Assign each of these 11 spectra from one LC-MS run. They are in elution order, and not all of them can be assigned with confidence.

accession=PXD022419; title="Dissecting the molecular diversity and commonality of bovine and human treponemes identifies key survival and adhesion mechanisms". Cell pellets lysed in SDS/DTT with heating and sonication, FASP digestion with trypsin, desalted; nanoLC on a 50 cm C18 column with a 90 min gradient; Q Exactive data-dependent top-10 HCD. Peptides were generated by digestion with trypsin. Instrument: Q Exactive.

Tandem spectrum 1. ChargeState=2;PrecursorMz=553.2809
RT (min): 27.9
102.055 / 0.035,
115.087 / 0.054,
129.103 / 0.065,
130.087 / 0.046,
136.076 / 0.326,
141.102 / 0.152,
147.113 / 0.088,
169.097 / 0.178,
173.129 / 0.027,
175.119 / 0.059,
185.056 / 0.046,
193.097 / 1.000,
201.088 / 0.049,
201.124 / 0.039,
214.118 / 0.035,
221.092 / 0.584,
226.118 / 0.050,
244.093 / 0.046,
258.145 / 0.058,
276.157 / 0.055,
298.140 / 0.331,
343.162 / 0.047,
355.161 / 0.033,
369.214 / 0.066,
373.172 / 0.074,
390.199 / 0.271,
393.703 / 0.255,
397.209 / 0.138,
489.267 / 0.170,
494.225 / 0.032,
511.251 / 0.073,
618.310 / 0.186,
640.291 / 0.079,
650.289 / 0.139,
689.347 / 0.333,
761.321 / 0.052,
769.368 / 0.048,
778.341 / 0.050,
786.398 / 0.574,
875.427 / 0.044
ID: GYVPAEVNEK, 99%
Assignments: 193.097 = a2, 221.092 = b2, 786.398 = y7, 689.347 = y6, 298.140 = int(PAE), 136.076 = imm. Y, 390.199 = y3, 393.703 = y7²⁺, 618.310 = y5, 169.097 = int(PA), 489.267 = y4, 141.102 = int(PA-CO), 397.209 = int(VPAE), 147.113 = y1, 640.291 = int(PAEVNE), 373.172 = y3-NH3, 511.251 = int(PAEVN), 129.103 = y1-H2O, 258.145 = y2-H2O, 276.157 = y2, 201.088 = int(AE), 769.368 = y7-NH3, 343.162 = int(EVN), 244.093 = int(NE), 130.087 = y1-NH3, 214.118 = int(VN), 102.055 = imm. E

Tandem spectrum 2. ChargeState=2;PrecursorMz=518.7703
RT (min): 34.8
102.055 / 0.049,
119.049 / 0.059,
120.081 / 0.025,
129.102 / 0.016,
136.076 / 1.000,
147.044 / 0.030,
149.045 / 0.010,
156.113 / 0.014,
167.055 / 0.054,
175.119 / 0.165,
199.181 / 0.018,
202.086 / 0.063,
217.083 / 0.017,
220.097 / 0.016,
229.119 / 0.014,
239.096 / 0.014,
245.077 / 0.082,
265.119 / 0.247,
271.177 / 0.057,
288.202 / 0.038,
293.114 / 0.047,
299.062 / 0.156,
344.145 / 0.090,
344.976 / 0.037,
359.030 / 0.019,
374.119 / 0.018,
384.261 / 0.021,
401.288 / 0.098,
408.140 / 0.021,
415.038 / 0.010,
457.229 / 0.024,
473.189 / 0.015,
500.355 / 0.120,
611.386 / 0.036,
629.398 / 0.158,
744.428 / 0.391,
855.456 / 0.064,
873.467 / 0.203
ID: YEDEVIIR, 99%
Assignments: 136.076 = imm. Y, 744.428 = y6, 265.119 = a2, 873.467 = y7, 175.119 = y1, 629.398 = y5, 500.355 = y4, 401.288 = y3, 344.145 = int(DEV), 245.077 = int(ED), 855.456 = y7-H2O, 271.177 = y2-NH3, 102.055 = imm. E, 293.114 = b2, 288.202 = y2, 611.386 = y5-H2O, 457.229 = int(DEVI), 384.261 = y3-NH3, 408.140 = b3, 374.119 = int(EDE), 217.083 = int(ED-CO), 473.189 = int(EDEV), 229.119 = int(EV)

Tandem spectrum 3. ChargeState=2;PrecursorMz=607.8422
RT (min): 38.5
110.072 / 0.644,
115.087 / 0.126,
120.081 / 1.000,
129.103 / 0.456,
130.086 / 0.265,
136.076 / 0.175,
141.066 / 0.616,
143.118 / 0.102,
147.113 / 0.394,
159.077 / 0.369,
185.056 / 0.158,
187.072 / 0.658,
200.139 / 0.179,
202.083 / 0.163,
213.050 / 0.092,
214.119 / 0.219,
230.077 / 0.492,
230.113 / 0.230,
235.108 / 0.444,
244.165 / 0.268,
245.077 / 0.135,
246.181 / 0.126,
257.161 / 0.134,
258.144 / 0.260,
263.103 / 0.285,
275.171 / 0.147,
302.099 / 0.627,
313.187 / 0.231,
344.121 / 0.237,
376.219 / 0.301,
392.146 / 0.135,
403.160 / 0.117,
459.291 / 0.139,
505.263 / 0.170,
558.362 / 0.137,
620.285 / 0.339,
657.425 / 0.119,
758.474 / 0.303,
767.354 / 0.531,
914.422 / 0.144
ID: NDNITVVNVVK, 99%
Assignments: 230.077 = b2, 129.103 = y1-H2O, 147.113 = y1, 758.474 = y7, 130.086 = y1-NH3, 344.121 = b3, 313.187 = int(VVN), 202.083 = a2, 459.291 = y4, 558.362 = y5, 246.181 = y2, 657.425 = y6, 213.050 = b2-NH3

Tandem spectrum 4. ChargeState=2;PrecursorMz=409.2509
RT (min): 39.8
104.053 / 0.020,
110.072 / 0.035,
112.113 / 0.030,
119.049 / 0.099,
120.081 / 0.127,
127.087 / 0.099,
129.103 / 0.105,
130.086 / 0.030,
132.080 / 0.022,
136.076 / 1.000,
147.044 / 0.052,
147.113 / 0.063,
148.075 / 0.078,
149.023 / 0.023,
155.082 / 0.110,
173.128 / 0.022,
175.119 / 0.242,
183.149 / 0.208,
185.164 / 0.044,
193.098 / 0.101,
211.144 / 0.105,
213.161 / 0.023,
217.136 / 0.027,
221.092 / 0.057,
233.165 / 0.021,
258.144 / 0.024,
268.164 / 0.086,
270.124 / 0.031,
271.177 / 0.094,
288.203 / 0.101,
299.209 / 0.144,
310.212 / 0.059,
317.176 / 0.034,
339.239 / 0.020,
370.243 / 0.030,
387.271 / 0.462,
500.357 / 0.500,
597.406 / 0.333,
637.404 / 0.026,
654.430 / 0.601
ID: YGPLVLR, 99%
Assignments: 136.076 = imm. Y, 654.430 = y6, 500.357 = y4, 387.271 = y3, 597.406 = y5, 175.119 = y1, 183.149 = int(PL-CO), 299.209 = y5²⁺, 155.082 = int(GP), 211.144 = int(PL), 288.203 = y2, 193.098 = a2, 127.087 = int(GP-CO), 271.177 = y2-NH3, 268.164 = int(GPL), 310.212 = int(PLV), 221.092 = b2, 185.164 = int(LV-CO), 370.243 = y3-NH3, 637.404 = y6-NH3, 213.161 = int(LV)

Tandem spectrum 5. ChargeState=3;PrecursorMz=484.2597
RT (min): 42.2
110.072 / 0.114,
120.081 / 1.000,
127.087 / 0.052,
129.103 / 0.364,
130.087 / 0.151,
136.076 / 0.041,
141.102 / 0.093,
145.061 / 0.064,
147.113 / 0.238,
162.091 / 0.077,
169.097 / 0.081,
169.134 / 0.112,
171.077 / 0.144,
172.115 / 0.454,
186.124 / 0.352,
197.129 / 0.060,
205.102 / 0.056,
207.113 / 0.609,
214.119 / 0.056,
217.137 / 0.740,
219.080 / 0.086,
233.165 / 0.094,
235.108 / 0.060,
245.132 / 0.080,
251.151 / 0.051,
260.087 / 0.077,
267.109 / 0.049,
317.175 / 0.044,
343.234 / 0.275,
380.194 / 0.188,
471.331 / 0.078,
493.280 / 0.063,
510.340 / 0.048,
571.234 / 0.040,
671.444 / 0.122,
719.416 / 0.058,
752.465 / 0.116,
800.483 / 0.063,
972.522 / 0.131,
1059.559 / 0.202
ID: MLFSGDESLKPVK, 99%
Assignments: 120.081 = imm. F, 217.137 = a2, 207.113 = int(FS-CO), 129.103 = y1-H2O, 343.234 = y3, 147.113 = y1, 1059.559 = y10, 130.087 = y1-NH3, 972.522 = y9, 671.444 = y6, 169.134 = int(PV-CO), 245.132 = b2, 471.331 = y4, 260.087 = int(SGD), 145.061 = int(SG), 800.483 = y7, 235.108 = int(FS), 197.129 = int(PV)

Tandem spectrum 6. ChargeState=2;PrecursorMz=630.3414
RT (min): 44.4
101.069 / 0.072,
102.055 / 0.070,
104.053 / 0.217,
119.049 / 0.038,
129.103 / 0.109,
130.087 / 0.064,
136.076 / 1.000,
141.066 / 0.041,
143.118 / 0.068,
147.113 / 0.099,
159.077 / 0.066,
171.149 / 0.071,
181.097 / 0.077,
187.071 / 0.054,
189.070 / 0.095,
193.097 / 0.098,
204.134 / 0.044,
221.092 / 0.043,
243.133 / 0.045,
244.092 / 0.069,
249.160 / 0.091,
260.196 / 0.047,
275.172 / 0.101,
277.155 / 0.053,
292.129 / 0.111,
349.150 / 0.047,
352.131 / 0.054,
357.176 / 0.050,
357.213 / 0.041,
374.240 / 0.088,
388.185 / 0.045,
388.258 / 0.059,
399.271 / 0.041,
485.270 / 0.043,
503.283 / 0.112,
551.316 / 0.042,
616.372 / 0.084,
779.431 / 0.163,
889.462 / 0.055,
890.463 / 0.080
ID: KLESLGEENLK, 80%
Assignments: 503.283 = y4, 129.103 = y1-H2O, 147.113 = y1, 374.240 = y3, 102.055 = imm. E, 130.087 = y1-NH3, 889.462 = y8, 260.196 = y2, 485.270 = y4-H2O, 357.213 = y3-NH3

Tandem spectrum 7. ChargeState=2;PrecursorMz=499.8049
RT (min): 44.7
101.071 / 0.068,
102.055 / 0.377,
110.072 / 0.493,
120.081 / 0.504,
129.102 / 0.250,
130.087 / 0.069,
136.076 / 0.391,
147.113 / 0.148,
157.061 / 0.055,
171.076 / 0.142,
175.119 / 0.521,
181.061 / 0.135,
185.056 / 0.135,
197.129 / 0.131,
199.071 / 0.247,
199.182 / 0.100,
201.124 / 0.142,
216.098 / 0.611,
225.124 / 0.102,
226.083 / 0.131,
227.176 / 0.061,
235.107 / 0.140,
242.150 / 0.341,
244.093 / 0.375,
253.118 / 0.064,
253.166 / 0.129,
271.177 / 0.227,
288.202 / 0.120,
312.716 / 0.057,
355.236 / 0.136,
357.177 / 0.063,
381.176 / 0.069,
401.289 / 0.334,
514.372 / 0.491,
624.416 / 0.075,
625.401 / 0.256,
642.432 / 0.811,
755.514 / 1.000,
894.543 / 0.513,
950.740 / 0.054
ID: NELQIIIR, 99%
Assignments: 755.514 = y6, 642.432 = y5, 216.098 = a2, 175.119 = y1, 514.372 = y4, 102.055 = imm. E, 244.093 = b2, 242.150 = int(LQ), 401.289 = y3, 625.401 = y5-NH3, 271.177 = y2-NH3, 355.236 = int(LQI), 226.083 = b2-H2O, 288.202 = y2, 199.182 = int(II-CO), 101.071 = imm. Q, 357.177 = b3, 227.176 = int(II)

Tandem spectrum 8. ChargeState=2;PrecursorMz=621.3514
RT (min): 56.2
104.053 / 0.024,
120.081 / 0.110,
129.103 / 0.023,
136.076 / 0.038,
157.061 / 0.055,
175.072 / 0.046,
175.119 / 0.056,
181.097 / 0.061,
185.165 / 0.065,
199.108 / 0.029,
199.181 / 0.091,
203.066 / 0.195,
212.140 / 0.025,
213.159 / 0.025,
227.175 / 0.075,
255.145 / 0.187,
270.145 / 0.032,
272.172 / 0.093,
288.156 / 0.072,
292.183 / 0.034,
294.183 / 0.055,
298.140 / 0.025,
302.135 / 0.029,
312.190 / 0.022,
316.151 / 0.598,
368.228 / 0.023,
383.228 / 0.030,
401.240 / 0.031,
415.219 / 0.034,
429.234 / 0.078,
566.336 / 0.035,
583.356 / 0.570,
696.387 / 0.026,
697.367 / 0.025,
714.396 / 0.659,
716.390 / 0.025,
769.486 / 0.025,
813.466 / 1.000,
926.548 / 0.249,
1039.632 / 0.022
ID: SDLIVMPTLPR, 99%
Assignments: 813.466 = y7, 714.396 = y6, 316.151 = b3, 583.356 = y5, 926.548 = y8, 203.066 = b2, 255.145 = y2-NH3, 272.172 = y2, 199.181 = int(LI-CO), 429.234 = b4, 227.175 = int(LI), 288.156 = a3, 185.165 = int(IV-CO), 181.097 = int(PT-H2O), 175.119 = y1, 294.183 = int(PTL-H2O), 175.072 = a2, 566.336 = y5-NH3, 292.183 = y5²⁺, 401.240 = a4, 199.108 = int(PT), 696.387 = y6-H2O, 697.367 = y6-NH3, 213.159 = int(IV), 298.140 = b3-H2O, 104.053 = imm. M, 368.228 = y3-NH3, 312.190 = int(PTL), 1039.632 = y9

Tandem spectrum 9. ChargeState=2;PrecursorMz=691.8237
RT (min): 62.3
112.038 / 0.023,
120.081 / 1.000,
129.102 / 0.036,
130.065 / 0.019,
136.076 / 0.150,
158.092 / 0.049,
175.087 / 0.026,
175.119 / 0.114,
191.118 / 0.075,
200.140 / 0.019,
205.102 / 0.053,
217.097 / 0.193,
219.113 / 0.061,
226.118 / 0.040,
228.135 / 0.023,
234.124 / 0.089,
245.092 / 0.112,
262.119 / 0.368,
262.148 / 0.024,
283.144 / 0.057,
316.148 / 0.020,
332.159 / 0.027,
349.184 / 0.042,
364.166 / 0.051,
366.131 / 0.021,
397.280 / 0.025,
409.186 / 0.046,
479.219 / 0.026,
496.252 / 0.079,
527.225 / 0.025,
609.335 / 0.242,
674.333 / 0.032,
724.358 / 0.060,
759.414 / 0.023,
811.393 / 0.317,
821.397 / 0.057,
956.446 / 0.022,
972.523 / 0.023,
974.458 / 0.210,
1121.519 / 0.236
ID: FNFYSDLFSSR, 99%
Assignments: 120.081 = imm. F, 262.119 = b2, 811.393 = y7, 609.335 = y5, 1121.519 = y9, 974.458 = y8, 136.076 = imm. Y, 175.119 = y1, 245.092 = b2-NH3, 234.124 = a2, 496.252 = y4, 724.358 = y6, 158.092 = y1-NH3, 409.186 = b3, 349.184 = y3, 332.159 = y3-NH3, 479.219 = y4-NH3, 262.148 = y2, 956.446 = y8-H2O, 366.131 = int(YSD), 316.148 = int(SDL)

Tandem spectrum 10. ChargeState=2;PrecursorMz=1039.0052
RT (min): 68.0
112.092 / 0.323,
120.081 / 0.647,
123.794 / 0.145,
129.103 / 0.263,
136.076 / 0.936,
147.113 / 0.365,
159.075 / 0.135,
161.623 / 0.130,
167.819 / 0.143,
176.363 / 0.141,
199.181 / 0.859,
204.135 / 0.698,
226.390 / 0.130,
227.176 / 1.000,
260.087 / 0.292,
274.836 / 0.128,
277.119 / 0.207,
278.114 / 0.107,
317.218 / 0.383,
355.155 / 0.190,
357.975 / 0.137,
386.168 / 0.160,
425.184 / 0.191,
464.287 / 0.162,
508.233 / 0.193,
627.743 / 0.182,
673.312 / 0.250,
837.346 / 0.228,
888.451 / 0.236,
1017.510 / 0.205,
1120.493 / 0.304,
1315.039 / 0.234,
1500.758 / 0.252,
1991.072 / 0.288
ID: ILASGDM[Oxidation]DAGIEFYNFLGK, 90%
Assignments: 227.176 = b2, 136.076 = imm. Y, 199.181 = a2, 204.135 = y2, 120.081 = imm. F, 317.218 = y3, 147.113 = y1, 260.087 = int(SGD), 129.103 = y1-H2O, 277.119 = int(EF), 1017.510 = y8, 425.184 = int(FYN), 464.287 = y4, 159.075 = int(AS), 278.114 = int(YN)

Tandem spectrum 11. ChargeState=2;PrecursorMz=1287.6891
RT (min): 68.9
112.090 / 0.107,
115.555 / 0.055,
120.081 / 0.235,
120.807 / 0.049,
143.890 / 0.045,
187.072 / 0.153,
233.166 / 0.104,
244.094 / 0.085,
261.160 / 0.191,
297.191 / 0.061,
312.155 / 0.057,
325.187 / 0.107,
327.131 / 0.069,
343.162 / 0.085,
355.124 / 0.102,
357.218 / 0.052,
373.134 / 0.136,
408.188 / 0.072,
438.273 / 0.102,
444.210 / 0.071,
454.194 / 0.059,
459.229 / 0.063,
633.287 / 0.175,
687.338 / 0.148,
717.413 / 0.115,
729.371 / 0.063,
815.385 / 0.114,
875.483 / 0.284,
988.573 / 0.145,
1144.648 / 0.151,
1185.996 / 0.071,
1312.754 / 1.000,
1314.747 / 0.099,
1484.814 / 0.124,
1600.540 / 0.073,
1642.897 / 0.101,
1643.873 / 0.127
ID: FLEGGEVTVSATAPAGVIGTTLENLK, 90%
Assignments: 1312.754 = y13, 875.483 = y8, 120.081 = imm. F, 261.160 = b2, 633.287 = b6, 187.072 = int(EG), 1144.648 = y11, 988.573 = y9, 373.134 = int(EGGE), 717.413 = y6, 815.385 = b8-H2O, 325.187 = int(PAGV), 233.166 = a2, 438.273 = int(PAGVI), 1642.897 = y17, 244.094 = int(EN), 343.162 = int(GGEV)